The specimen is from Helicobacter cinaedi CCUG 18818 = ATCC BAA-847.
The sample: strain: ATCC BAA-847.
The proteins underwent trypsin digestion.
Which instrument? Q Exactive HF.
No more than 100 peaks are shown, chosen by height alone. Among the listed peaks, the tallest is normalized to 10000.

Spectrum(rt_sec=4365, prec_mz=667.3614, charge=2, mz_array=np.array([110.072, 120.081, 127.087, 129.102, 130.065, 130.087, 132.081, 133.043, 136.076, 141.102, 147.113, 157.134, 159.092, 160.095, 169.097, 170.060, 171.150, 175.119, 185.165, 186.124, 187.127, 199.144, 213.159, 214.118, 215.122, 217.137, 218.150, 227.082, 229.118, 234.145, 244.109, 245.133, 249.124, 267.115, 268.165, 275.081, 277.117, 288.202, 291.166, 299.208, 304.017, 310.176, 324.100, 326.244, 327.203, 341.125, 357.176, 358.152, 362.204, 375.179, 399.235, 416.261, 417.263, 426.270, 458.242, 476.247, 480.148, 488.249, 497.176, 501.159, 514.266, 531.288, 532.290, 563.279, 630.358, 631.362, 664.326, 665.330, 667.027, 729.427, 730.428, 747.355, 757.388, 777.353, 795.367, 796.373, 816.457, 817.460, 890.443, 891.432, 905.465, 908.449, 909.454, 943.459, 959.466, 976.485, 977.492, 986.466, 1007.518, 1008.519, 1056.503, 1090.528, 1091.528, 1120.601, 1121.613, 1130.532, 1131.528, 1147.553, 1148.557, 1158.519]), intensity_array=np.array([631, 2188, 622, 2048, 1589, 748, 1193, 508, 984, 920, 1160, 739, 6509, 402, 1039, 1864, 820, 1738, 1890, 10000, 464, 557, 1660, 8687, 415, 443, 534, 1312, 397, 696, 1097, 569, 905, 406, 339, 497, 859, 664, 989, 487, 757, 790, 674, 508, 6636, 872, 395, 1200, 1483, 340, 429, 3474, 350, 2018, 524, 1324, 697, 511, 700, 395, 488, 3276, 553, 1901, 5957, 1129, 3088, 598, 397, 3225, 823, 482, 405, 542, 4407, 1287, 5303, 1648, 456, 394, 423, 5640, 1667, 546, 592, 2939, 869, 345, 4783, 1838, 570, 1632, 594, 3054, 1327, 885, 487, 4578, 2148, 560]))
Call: NVIVIMTSNAGSK
Confidence: 99%
Modifications: none
Formula: C56H100N16O19S
Theoretical neutral mass: 1332.7071 Da
Error: +0.8 ppm
Explained intensity: 48%
Backbone bonds with an ion: 11 of 12
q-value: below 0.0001
Source protein: Chaperone protein ClpB (clpB, A0AAI8MQ63)
Location: 583-595
Order not fixed by the main ion series: N1-V2
Fragment assignments: 147.113: y_1, 234.145: y_2, 291.166: y_3, 362.204: y_4, 476.247: y_5, 563.279: y_6, 664.326: y_7, 795.367: y_8, 908.449: y_9, 1007.518: y_10, 1120.601: y_11, 214.118: b_2, 327.203: b_3, 426.270: b_4, 129.102: y_1-H2O, 130.087: y_1-NH3, 777.353: y_8-H2O, 890.443: y_9-H2O, 891.432: y_9-NH3, 310.176: b_3-NH3, 186.124: a_2, 299.208: a_3, 185.165: int(VI-CO), 213.159: int(VI), 217.137: int(IM-CO), 245.133: int(IM), 326.244: int(IVI), 187.127: a_2 iso1, 215.122: b_2 iso1, 665.330: y_7 iso1, 796.373: y_8 iso1, 909.454: y_9 iso1, 1008.519: y_10 iso1, 1121.613: y_11 iso1
Looks chimeric with: WGNC[Carbamidomethyl]SVVDQIR, charge 2, m/z 667.32; its peaks: 175.119: y_1, 244.109: b_2, 288.202: y_2, 358.152: b_3, 416.261: y_3, 531.288: y_4, 630.358: y_5, 729.427: y_6, 816.457: y_7, 976.485: y_8, 1090.528: y_9, 1147.553: y_10